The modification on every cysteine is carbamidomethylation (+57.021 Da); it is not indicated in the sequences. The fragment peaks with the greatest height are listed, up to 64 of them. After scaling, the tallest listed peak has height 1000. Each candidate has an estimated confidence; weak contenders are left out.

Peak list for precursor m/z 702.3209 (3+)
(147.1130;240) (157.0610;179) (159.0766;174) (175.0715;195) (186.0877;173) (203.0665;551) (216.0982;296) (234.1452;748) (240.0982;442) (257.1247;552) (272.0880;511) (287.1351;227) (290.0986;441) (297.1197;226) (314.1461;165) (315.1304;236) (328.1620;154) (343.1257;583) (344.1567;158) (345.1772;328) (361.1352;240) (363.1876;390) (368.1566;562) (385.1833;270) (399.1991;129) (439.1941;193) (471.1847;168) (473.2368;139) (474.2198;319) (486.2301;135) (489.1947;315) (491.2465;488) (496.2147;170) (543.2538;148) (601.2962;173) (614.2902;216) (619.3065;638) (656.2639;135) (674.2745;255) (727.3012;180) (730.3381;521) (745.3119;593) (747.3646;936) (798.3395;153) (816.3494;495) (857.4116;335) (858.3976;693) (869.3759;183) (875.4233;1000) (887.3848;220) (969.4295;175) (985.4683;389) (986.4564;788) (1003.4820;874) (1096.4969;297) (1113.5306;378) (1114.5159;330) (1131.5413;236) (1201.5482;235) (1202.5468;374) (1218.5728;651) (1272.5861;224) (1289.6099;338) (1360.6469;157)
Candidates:
- SDSAQGQAAASQQQQQQESK (99%)
PTMs: none
Calculated monoisotopic mass: 2103.9417 Da
Precursor error: -0.4 ppm
Intensity explained: 84%
Bond coverage: 17 of 19
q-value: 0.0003
Taxon: Nitrososphaera viennensis
Annotation:
y1+ 147.1130
y2+ 234.1452
y3+ 363.1876
y4+ 491.2465
y5+ 619.3065
y6+ 747.3646
y7+ 875.4233
y8+ 1003.4820
y9+ 1131.5413
y10+ 1218.5728
y11+ 1289.6099
y12+ 1360.6469
b2+ 203.0665
b3+ 290.0986
b4+ 361.1352
b5+ 489.1947
b7+ 674.2745
b8+ 745.3119
b9+ 816.3494
b10+ 887.3848
y3-H2O+ 345.1772
y4-H2O+ 473.2368
y4-NH3+ 474.2198
y5-H2O+ 601.2962
y6-NH3+ 730.3381
y7-H2O+ 857.4116
y7-NH3+ 858.3976
y8-H2O+ 985.4683
y8-NH3+ 986.4564
y9-H2O+ 1113.5306
y9-NH3+ 1114.5159
y10-NH3+ 1201.5482
y11-NH3+ 1272.5861
b3-H2O+ 272.0880
b4-H2O+ 343.1257
b5-H2O+ 471.1847
b7-H2O+ 656.2639
b8-H2O+ 727.3012
b9-H2O+ 798.3395
b10-H2O+ 869.3759
a2+ 175.0715
int. SA 159.0766
int. QG 186.0877
int. SQ 216.0982
int. QQ 257.1247
int. SAQ 287.1351
int. QGQ 314.1461
int. GQAA 328.1620
int. SQQ 344.1567
int. QQQ 385.1833

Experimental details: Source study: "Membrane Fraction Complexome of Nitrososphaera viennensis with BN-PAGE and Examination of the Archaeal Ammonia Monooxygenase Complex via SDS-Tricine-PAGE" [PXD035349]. In terms of species, the sample is from Nitrososphaera viennensis EN76. The study characterises the membrane protein complexes of the ammonia-oxidizing archaeon Nitrososphaera viennensis to determine the subunit composition of the ammonia monooxygenase (AMO) complex. Membrane proteins from bioreactor-grown cells were separated by blue native PAGE, and gel bands were analysed by proteomics. The main AMO band was further resolved by SDS-Tricine-PAGE, and an AmoC band was digested with trypsin, chymotrypsin or GluC to distinguish AmoC homologs. Enzyme used for proteolysis: trypsin. Spectrometer: Q Exactive HF. These are deconvoluted peaks, so an ion of higher charge, the precursor included, can appear at its 1+ m/z.